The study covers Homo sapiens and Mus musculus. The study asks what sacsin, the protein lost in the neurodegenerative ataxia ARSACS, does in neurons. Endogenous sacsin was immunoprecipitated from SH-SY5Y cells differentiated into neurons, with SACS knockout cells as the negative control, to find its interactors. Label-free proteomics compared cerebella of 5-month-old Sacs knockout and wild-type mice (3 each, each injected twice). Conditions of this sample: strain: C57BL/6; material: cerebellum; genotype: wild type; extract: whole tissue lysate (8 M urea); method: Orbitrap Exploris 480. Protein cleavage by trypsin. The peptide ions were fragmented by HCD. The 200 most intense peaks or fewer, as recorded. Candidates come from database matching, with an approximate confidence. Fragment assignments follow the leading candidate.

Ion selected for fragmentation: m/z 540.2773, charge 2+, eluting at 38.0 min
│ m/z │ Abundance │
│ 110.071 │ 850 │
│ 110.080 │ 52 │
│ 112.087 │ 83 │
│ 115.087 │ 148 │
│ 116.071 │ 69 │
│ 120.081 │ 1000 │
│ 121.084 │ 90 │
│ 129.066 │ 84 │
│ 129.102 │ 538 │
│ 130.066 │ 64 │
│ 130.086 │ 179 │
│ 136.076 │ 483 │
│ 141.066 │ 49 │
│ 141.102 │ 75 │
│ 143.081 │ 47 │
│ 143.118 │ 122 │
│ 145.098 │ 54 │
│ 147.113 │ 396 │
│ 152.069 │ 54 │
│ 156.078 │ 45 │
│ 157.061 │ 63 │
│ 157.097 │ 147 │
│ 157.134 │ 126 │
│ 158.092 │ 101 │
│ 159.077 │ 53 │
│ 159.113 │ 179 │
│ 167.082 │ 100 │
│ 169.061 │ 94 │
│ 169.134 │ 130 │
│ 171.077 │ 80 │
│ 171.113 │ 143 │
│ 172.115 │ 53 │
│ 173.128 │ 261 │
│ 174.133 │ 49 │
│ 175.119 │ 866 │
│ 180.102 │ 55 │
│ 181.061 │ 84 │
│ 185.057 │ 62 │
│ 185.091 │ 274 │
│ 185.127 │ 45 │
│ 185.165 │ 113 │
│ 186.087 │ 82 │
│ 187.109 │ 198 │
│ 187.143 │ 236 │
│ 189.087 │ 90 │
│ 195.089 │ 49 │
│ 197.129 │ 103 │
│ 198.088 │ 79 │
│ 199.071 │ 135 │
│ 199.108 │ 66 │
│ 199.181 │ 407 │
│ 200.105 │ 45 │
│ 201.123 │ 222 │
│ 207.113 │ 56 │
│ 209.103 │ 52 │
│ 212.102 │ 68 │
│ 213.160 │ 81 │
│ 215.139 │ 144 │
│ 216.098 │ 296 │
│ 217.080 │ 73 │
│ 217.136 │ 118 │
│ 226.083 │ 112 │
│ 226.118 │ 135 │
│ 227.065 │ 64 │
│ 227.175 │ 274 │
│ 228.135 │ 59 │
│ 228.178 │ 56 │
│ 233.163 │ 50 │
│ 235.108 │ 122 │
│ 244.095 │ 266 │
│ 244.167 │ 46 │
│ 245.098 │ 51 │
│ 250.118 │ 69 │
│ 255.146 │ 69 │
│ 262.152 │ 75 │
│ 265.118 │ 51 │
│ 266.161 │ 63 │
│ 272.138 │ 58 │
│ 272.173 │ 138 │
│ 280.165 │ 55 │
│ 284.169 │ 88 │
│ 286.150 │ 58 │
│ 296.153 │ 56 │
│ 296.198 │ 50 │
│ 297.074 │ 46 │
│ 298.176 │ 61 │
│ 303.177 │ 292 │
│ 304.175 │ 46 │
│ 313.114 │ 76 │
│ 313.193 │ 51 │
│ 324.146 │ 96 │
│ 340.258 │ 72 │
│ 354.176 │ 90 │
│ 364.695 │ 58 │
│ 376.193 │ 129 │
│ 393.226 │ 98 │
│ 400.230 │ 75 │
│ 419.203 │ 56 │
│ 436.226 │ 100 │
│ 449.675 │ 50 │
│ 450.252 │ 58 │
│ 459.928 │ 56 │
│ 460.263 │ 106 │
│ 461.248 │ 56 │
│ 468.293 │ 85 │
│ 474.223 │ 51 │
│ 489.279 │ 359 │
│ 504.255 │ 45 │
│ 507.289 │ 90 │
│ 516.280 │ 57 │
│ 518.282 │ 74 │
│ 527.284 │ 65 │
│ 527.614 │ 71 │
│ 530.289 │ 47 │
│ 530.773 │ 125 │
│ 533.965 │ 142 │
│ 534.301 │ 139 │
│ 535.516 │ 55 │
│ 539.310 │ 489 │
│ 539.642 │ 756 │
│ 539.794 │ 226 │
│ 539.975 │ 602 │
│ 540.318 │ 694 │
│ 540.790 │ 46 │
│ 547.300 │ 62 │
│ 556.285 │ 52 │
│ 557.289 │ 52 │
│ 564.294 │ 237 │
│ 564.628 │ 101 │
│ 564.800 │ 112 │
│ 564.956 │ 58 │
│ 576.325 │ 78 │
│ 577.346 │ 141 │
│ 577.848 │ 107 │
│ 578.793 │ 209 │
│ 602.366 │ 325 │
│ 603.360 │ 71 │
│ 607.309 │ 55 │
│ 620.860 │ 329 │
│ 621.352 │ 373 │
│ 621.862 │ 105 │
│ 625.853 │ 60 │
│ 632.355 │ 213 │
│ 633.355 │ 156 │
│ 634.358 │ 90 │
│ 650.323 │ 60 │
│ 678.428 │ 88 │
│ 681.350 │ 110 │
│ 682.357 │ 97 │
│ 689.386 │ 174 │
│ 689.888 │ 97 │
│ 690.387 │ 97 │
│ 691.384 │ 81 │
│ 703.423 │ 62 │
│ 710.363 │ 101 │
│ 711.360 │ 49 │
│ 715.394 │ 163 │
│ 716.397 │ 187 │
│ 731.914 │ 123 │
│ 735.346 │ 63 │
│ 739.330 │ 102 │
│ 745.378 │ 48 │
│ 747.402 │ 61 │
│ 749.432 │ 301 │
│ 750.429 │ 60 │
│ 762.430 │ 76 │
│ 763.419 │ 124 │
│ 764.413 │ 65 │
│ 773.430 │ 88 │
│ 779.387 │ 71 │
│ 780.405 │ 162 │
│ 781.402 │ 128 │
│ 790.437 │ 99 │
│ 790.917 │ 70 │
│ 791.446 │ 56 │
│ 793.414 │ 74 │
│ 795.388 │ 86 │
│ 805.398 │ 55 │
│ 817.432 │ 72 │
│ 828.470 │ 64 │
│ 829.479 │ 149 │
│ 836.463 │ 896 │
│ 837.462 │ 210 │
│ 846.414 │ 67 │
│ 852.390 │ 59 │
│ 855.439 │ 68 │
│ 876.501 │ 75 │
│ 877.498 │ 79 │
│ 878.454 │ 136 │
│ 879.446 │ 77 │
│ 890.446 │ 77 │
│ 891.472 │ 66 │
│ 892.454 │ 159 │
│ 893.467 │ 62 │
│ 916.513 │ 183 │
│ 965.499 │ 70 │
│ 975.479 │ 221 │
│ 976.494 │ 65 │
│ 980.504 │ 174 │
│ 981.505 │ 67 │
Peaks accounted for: 175.119 (y1) | 262.152 (y2) | 376.193 (y3) | 489.279 (y4) | 602.366 (y5) | 749.432 (y6) | 836.463 (y7) | 965.499 (y8) | 244.095 (b2) | 158.092 (y1-NH3) | 226.083 (b2-H2O) | 227.065 (b2-NH3) | 313.114 (b3-H2O) | 216.098 (a2) | 112.087 (imm. R-NH3) | 120.081 (imm. F) | 121.084 (imm. F isotope) | 245.098 (b2 isotope) | 750.429 (y6 isotope) | 837.462 (y7 isotope)
Call: NESFLLNSR
Est. probability: 99%
Modified residues: none
Monoisotopic mass: 1078.5407 Da
Bonds covered: 8 of 8
Neutral mass: 1078.540 Da
Order not shown by the fragments: none